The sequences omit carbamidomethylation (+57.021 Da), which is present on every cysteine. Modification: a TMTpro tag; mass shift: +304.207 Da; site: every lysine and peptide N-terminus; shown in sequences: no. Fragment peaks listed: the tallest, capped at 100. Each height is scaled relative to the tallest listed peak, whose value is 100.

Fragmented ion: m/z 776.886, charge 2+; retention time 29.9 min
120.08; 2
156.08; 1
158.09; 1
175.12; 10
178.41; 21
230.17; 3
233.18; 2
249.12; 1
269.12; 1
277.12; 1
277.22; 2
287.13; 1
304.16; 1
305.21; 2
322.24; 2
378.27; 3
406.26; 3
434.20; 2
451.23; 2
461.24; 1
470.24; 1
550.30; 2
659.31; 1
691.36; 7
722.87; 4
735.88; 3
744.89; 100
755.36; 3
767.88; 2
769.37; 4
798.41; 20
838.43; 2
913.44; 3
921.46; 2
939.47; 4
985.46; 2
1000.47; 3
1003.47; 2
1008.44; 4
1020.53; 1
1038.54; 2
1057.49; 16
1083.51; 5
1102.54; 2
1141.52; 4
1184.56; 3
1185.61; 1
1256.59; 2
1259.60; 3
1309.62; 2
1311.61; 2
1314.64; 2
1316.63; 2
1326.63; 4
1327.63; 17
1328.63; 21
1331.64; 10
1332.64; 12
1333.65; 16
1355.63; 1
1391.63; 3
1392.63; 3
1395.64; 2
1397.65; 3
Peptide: TM(+15.99)SDFTVFER
Match confidence: confident
Formula: C62[13C]7H106N14[15N]2O22S
Calculated mass: 1551.7564 Da
Share of listed intensity explained: 51%
Bond coverage: 8 of 9
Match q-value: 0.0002
Protein's organism: Homo sapiens
Precursor neutral mass: 1551.757 Da
Order taken from the database: F5-T6
Annotation: 120.08 -> F immonium; 158.09 -> y(1)-NH3+; 175.12 -> y(1)+; 287.13 -> y(2)-NH3+; 304.16 -> y(2)+; 305.21 -> tag ion; 378.27 -> a(1)+; 406.26 -> b(1)+; 434.20 -> y(3)-NH3+; 451.23 -> y(3)+; 550.30 -> y(4)+; 691.36 -> b(4)-CH4SO+; 744.89 -> precursor-CH4SO++; 755.36 -> b(4)+; 767.88 -> precursor-H2O++; 798.41 -> y(6)+; 838.43 -> b(5)-CH4SO+; 913.44 -> y(7)+; 939.47 -> b(6)-CH4SO+; 985.46 -> b(6)-H2O+; 1000.47 -> y(8)+; 1003.47 -> b(6)+; 1038.54 -> b(7)-CH4SO+; 1083.51 -> y(9)-CH4SO+; 1102.54 -> b(7)+; 1185.61 -> b(8)-CH4SO+

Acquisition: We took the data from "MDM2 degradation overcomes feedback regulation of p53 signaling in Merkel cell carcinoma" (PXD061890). Sample from Homo sapiens. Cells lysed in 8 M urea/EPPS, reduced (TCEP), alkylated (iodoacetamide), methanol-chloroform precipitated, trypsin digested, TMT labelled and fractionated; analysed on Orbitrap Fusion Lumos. Digest: trypsin. Data were collected with HCD fragmentation on Orbitrap Fusion Lumos.